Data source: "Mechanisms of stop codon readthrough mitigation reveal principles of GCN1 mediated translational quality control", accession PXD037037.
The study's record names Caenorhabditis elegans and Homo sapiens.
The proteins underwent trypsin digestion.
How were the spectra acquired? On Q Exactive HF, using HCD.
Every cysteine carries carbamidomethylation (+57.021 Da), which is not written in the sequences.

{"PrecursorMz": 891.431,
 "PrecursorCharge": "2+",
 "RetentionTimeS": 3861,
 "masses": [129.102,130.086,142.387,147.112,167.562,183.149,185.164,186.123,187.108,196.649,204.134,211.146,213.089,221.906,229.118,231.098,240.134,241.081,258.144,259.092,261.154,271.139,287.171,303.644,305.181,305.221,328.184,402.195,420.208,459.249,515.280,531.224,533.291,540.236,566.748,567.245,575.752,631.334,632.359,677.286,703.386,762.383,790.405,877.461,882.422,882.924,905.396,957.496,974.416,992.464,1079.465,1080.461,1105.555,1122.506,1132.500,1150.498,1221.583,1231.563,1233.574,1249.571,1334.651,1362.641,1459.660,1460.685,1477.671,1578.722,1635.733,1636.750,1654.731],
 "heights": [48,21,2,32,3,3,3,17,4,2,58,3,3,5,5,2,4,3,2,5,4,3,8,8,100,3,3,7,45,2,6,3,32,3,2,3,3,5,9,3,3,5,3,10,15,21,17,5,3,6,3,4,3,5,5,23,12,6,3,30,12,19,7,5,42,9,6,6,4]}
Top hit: EEFDRLDSSAVLDTGK 99%
Modifications: none | Formula: C75H120N20O30 | Monoisotopic mass: 1780.8479 Da | Bond coverage: 11 of 15 | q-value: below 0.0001 | Protein: Leucine-rich PPR motif-containing protein, mitochondrial (LRPPRC, P42704) | Protein's organism: Homo sapiens | Residues the ladder does not order: F3-D4, L6-D7
Peak identities:
y(1): 147.112
y(2): 204.134
y(3): 305.181
y(4): 420.208
y(5): 533.291
y(6): 632.359
y(9): 877.461
y(12) 2+: 631.334
y(14) 2+: 762.383
b(2): 259.092
b(5): 677.286
b(7): 905.396
b(9): 1079.465
b(9) 2+: 540.236
b(10): 1150.498
b(10) 2+: 575.752
b(11): 1249.571
b(12): 1362.641
b(13): 1477.671
b(14): 1578.722
b(15): 1635.733
y(1)-H2O: 129.102
y(1)-NH3: 130.086
y(2)-H2O: 186.123
y(2)-NH3: 187.108
y(3)-H2O: 287.171
y(4)-H2O: 402.195
y(5)-H2O: 515.280
b(2)-H2O: 241.081
b(8)-H2O: 974.416
b(9)-H2O 2+: 531.224
b(10)-H2O: 1132.500
b(10)-H2O 2+: 566.748
b(10)-NH3 2+: 567.245
b(11)-H2O: 1231.563
b(13)-H2O: 1459.660
a(2): 231.098
a(10): 1122.506
a(12): 1334.651
parent-H2O 2+: 882.422
parent-NH3 2+: 882.924
int. LD: 229.118
int. SAV-H2O: 240.134
int. SAV: 258.144
int. VLD: 328.184
b(9) 13C: 1080.461
b(15) 13C: 1636.750